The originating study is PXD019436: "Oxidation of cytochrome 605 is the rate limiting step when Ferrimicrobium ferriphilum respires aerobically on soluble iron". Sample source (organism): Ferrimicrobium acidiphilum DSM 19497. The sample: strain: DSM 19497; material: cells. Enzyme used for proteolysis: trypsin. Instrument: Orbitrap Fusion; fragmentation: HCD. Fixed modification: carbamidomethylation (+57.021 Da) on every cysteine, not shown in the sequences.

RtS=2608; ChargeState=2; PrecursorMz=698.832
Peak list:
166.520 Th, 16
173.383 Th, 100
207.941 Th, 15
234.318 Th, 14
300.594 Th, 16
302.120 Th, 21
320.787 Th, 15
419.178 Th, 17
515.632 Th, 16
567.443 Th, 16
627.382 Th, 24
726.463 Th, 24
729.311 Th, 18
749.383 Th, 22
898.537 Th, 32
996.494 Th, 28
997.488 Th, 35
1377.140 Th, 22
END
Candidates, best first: {"[+42.0106]-MQVPAVFDYER": "90%"}
Mods: acetylation on the N-terminus; Monoisotopic mass: 1395.6493 Da; Bond coverage: 3 of 10; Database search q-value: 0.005; From protein: Carbon monoxide dehydrogenase medium chain (cutM2, A0A0D8FV11); Residues: 1-11; Species: Ferrimicrobium acidiphilum; Order taken from the database: M1-Q2, P4-V6, F7-R11
Peak assignments:
m/z 302.120: b2
m/z 729.311: y5
m/z 996.494: y8
m/z 997.488: y8 M+1